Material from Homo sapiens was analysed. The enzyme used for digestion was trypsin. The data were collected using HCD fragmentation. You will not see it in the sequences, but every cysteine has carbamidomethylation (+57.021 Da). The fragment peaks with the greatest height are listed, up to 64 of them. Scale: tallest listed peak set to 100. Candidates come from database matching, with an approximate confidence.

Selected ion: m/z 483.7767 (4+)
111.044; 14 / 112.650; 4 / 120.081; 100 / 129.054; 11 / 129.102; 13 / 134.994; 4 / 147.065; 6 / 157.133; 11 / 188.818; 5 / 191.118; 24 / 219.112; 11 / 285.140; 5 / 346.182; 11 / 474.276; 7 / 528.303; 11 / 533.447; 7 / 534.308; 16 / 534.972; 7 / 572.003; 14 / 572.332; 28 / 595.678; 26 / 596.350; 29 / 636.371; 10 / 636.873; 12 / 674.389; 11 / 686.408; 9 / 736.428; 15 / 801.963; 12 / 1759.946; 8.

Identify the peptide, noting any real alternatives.
FAIETVKNLLESLKGNR [99%]

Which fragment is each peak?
{"imm(F)": 120.081, "a2": 191.118, "b2": 219.112, "y3": 346.182, "y4": 474.276, "y14 3+": 534.308, "y15 3+": 572.003, "y10 2+": 572.332, "y16 3+": 595.678, "y11 2+": 636.371, "y11 2+ M+1": 636.873, "y6": 674.389, "y13 2+": 736.428}

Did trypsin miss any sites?
2 missed, following K7 and K14.

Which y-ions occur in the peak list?
y3, y4, y6, y10, y11, y13, y14, y15 and y16.

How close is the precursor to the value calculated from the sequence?
The m/z should be 483.7783 in theory, so the error is -3.3 ppm.

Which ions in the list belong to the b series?
b2.